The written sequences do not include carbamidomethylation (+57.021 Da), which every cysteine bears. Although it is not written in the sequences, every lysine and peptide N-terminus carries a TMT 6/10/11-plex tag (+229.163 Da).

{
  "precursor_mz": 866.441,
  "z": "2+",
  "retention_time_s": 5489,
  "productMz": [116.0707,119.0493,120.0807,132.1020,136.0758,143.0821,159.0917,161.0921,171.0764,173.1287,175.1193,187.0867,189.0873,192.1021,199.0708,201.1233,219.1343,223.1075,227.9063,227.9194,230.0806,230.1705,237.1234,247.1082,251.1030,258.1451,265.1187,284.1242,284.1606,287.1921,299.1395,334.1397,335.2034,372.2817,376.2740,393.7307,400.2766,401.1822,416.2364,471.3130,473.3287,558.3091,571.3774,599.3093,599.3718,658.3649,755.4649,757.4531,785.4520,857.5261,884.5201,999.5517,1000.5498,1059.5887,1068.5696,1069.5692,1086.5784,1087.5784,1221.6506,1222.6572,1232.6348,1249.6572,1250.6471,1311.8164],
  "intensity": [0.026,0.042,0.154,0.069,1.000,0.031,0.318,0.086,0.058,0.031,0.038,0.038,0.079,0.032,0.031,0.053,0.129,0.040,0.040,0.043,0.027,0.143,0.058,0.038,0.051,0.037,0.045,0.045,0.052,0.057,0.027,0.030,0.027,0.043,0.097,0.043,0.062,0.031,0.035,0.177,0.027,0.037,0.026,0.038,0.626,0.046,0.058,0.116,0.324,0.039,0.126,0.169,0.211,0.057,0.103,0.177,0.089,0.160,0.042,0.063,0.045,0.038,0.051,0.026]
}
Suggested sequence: GLAQWVDSYYTSL - 0.99
PTMs: only the fixed ones; Share of listed intensity explained: 70%; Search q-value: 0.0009; From protein: A-kinase anchor protein 1, mitochondrial (AKAP1, Q92667); Taxon: Homo sapiens; Measured neutral mass: 1730.867 Da; Order not fixed by the main ion series: Y9-T11
Identified fragments: 136.0758 imm. Y, 599.3718 b4, 785.4520 b5, 159.0917 imm. W, 1000.5498 b7 isotope, 471.3130 b3, 999.5517 b7, 230.1705 cleaved tag, 219.1343 y2, 884.5201 b6, 757.4531 a5, 1068.5696 b8-H2O, 1086.5784 b8, 161.0921 int. TS-CO, 189.0873 int. TS, 132.1020 y1, 400.2766 b2, 171.0764 int. TS-H2O, 237.1234 int. YT-CO, 287.1921 b1, 201.1233 y2-H2O, 251.1030 int. SY, 265.1187 int. YT, 372.2817 a2, 223.1075 int. SY-CO, 247.1082 int. YT-H2O, 401.1822 int. WVD, 571.3774 a4

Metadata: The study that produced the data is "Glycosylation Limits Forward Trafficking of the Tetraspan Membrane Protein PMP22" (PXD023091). The sample comes from Homo sapiens. Sample conditions: strain: HEK293; material: cell lysate; treatment: anti-myc co-immunoprecipitation (PMP22 bait); extract: anti-myc immunoprecipitate; method: TMT 6-plex, MudPIT LC-MS/MS. Digestion protease: trypsin. Acquired with HCD fragmentation.